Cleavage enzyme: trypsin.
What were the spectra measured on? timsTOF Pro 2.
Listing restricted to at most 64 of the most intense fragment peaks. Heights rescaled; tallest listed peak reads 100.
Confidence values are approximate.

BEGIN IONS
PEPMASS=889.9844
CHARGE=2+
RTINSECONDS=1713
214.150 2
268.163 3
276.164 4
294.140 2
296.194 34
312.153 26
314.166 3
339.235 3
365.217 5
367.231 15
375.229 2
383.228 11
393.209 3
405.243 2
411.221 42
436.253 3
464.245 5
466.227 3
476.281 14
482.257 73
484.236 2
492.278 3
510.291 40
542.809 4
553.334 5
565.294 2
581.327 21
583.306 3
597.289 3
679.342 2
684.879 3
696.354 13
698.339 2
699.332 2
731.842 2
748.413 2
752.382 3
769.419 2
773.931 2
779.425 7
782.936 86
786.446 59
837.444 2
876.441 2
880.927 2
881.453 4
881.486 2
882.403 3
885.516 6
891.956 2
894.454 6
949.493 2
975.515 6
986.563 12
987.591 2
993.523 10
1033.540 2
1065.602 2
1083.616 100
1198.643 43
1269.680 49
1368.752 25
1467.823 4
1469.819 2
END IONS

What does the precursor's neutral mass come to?
Evaluating 2 × (m/z − 1.00728) gives 1777.954 Da.

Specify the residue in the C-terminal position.
That is arginine (R).

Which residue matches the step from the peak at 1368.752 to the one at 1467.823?
Subtraction gives 99.071, which matches the residue mass of valine (V) (99.068).

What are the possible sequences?
DVPVVADPTVPNVTVTR
Estimated probability: 99%

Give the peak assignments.
276.164 [y2]; 375.229 [y3]; 476.281 [y4]; 786.446 [y7]; 885.516 [y8]; 986.563 [y9]; 1083.616 [y10]; 1198.643 [y11]; 1269.680 [y12]; 1368.752 [y13]; 684.879 [y13^2]; 1467.823 [y14]; 782.936 [y15^2]; 312.153 [b3]; 411.221 [b4]; 510.291 [b5]; 581.327 [b6]; 696.354 [b7]; 894.454 [b9]; 993.523 [b10]; 769.419 [y7-17]; 1065.602 [y10-18]; 773.931 [y15-18^2]; 294.140 [b3-18]; 393.209 [b4-18]; 492.278 [b5-18]; 876.441 [b9-18]; 975.515 [b10-18]; 383.228 [a4]; 553.334 [a6]; 881.486 [parent-17^2]; 296.194 [int. VPV]; 367.231 [int. PVVA]; 482.257 [int. PVVAD]